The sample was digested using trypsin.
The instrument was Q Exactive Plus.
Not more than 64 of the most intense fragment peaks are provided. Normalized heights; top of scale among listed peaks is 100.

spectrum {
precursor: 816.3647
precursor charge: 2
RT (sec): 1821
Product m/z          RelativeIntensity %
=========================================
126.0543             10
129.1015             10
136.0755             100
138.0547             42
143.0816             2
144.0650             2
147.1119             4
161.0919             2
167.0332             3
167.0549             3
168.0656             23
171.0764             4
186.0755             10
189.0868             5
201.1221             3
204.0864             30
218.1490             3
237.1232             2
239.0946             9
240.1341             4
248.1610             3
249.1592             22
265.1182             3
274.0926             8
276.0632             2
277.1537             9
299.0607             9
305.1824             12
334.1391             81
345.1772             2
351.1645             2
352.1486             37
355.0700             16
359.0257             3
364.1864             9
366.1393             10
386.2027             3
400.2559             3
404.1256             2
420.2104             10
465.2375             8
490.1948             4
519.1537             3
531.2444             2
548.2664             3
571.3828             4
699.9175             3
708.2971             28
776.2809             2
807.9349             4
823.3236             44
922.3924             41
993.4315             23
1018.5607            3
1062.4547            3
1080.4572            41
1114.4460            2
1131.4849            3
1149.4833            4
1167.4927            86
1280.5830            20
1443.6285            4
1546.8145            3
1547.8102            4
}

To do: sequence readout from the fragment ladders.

For the precursor at m/z 816.3647 in charge state 2+, the neutral mass is 1630.715 Da.

y series, read from the C-terminus, starting from water plus a proton (19.018):
y1 147.1119: +128.0941 = K
y2 218.1490: +71.0371 = A
y3 305.1824: +87.0334 = S
y4 420.2104: +115.0280 = D
y5 548.2664: +128.0560 = Q
y6 708.2971: +160.0307 = C(+57.02)
y7 823.3236: +115.0265 = D
y8 922.3924: +99.0688 = V
y9 993.4315: +71.0391 = A
y10 1080.4572: +87.0257 = S
y11 1167.4927: +87.0355 = S
y12 1280.5830: +113.0903 = L/I
y13 1443.6285: +163.0455 = Y
Delta (MH+ - last y): 188.09 = possibly S + T (order not shown)

Stepping through the b ions from the N-terminus, beginning from a proton (1.007):
b2 189.0868: +188.0795 = possibly G + M, or S + T (order not shown)
b3 352.1486: +163.0618 = Y
b4 465.2375: +113.0889 = L/I

So far the sequence reads <188.0795>YLSSAVDC[+57.0215]QDSAK, with masses in place of the unread parts. Mass does not tell L from I, so L stands for either.

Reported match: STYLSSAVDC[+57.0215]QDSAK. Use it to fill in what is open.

Gap 188.0795 -> ST (188.080)
Its calculated mass is 1630.714 Da, and the precursor gives 1630.715.

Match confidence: very high
Fragment matches:
136.0755,immonium Y
1167.4927,y11
334.1391,b3-H2O
823.3236,y7
1080.4572,y10
922.3924,y8
352.1486,b3
708.2971,y6
993.4315,y9
249.1592,int YL-CO
1280.5830,y12
305.1824,y3
129.1015,y1-H2O
420.2104,y4
277.1537,int YL
364.1864,int YLS
465.2375,b4
189.0868,b2
171.0764,b2-H2O
147.1119,y1
1149.4833,y11-H2O
1443.6285,y13
265.1182,int TY
218.1490,y2
548.2664,y5
201.1221,y2-NH3
1062.4547,y10-H2O
404.1256,int DC[+57.0215]Q
345.1772,int SSAV
276.0632,int DC[+57.0215]
161.0919,a2
531.2444,y5-NH3
237.1232,int TY-CO